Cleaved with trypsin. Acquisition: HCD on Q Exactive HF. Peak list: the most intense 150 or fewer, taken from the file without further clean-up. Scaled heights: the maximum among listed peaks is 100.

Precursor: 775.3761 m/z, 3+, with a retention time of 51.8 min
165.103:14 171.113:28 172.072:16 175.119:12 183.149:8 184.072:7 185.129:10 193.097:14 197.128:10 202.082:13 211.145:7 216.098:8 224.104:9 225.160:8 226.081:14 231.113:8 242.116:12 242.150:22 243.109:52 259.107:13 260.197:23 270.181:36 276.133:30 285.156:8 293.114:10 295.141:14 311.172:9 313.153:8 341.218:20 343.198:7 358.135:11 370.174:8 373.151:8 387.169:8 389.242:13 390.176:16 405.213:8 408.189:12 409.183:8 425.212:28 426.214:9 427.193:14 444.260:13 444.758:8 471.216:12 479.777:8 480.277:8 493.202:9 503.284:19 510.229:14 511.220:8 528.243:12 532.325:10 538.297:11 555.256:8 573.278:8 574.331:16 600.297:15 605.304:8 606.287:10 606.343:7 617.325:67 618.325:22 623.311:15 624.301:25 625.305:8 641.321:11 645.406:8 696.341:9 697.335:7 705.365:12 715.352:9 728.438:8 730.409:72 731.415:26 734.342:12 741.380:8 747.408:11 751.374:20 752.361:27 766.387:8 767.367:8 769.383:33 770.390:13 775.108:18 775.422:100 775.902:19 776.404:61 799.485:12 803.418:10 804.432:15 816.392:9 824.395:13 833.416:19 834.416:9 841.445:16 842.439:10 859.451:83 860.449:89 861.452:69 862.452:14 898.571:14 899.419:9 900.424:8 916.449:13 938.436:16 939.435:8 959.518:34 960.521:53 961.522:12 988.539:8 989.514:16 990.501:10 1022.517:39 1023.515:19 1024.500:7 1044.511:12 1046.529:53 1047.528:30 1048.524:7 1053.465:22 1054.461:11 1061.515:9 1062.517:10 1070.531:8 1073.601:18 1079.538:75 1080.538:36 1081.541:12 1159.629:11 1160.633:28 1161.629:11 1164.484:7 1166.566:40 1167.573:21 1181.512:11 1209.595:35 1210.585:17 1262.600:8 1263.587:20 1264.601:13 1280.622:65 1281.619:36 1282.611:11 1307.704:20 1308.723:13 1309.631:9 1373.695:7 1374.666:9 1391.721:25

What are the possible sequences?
{"GPSANTLQFQNSGYEINNELK": "99%"}

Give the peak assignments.
260.197 -> y2+ | 389.242 -> y3+ | 503.284 -> y4+ | 617.325 -> y5+ | 730.409 -> y6+ | 859.451 -> y7+ | 1022.517 -> y8+ | 1079.538 -> y9+ | 1166.566 -> y10+ | 1280.622 -> y11+ | 242.116 -> b3+ | 313.153 -> b4+ | 427.193 -> b5+ | 528.243 -> b6+ | 641.321 -> b7+ | 769.383 -> b8+ | 916.449 -> b9+ | 1044.511 -> b10+ | 600.297 -> y5-NH3+ | 841.445 -> y7-H2O+ | 1061.515 -> y9-H2O+ | 1062.517 -> y9-NH3+ | 1262.600 -> y11-H2O+ | 1263.587 -> y11-NH3+ | 224.104 -> b3-H2O+ | 295.141 -> b4-H2O+ | 409.183 -> b5-H2O+ | 510.229 -> b6-H2O+ | 511.220 -> b6-NH3+ | 623.311 -> b7-H2O+ | 624.301 -> b7-NH3+ | 751.374 -> b8-H2O+ | 752.361 -> b8-NH3+ | 899.419 -> b9-NH3+ | 285.156 -> a4+ | 184.072 -> internal NS-H2O | 202.082 -> internal NS | 216.098 -> internal NT | 242.150 -> internal LQ | 243.109 -> internal QN | 276.133 -> internal QF | 293.114 -> internal YE | 343.198 -> internal TLQ | 358.135 -> internal NNE | 370.174 -> internal PSAN | 390.176 -> internal FQN | 625.305 -> b7-NH3+ iso1 | 731.415 -> y6+ iso1 | 770.390 -> b8+ iso1 | 860.449 -> y7+ iso1 | 861.452 -> y7+ iso2 | 862.452 -> y7+ iso3 | 900.424 -> b9-NH3+ iso1 | 1023.515 -> y8+ iso1 | 1080.538 -> y9+ iso1 | 1081.541 -> y9+ iso2 | 1167.573 -> y10+ iso1 | 1264.601 -> y11-NH3+ iso1 | 1281.619 -> y11+ iso1
Probably mixed in: AVVAYGGVQMGQLEK (2+), giving 171.113 -> b2+ | 270.181 -> b3+ | 341.218 -> b4+ | 618.325 -> b7+ | 705.365 -> y6+ | 833.416 -> y7+ | 989.514 -> y9+ | 1046.529 -> y10+ | 1209.595 -> y11+